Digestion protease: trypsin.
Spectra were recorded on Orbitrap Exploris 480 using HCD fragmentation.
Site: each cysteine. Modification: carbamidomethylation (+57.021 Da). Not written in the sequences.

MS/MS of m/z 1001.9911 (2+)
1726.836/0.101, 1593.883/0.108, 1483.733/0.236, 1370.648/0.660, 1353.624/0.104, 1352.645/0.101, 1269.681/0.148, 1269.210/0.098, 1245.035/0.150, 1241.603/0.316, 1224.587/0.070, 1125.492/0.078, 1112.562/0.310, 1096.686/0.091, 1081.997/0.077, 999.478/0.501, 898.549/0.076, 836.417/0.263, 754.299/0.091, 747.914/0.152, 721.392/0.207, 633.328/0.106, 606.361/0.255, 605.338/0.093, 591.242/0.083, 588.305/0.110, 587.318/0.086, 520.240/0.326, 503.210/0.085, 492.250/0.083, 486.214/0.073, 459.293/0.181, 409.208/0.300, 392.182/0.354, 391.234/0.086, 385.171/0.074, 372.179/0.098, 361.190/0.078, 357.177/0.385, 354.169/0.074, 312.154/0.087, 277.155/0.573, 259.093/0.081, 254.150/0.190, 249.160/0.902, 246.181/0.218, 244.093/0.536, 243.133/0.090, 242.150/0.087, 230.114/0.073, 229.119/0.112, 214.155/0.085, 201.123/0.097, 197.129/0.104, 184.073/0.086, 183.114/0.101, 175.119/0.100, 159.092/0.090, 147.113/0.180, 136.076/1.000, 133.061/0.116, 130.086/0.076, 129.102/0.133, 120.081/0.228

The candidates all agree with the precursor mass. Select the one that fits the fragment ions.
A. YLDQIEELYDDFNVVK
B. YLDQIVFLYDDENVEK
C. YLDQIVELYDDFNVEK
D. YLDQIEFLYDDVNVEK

Option A. Matched b and y ions stand at 15 for A, 8 for B, 8 for C and 9 for D.

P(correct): 0.99
Matched peaks: immonium F 120.081; y1-H2O 129.102; y1-NH3 130.086; immonium Y 136.076; y1 147.113; internal LD-CO 201.123; internal QI-CO 214.155; internal LD 229.119; internal QI 242.150; internal IE 243.133; internal DQ 244.093; y2 246.181; a2 249.160; internal EE 259.093; b2 277.155; internal IEE-H2O 354.169; internal LDQ 357.177; internal FNV 361.190; internal IEE 372.179; b3 392.182; y4 459.293; b4-NH3 503.210; b4 520.240; y5 606.361; b5 633.328; y6 721.392; y7 836.417; y8 999.478; y9 1112.562; y10-NH3 1224.587; y10 1241.603; y11-H2O 1352.645; y11-NH3 1353.624; y11 1370.648; y12 1483.733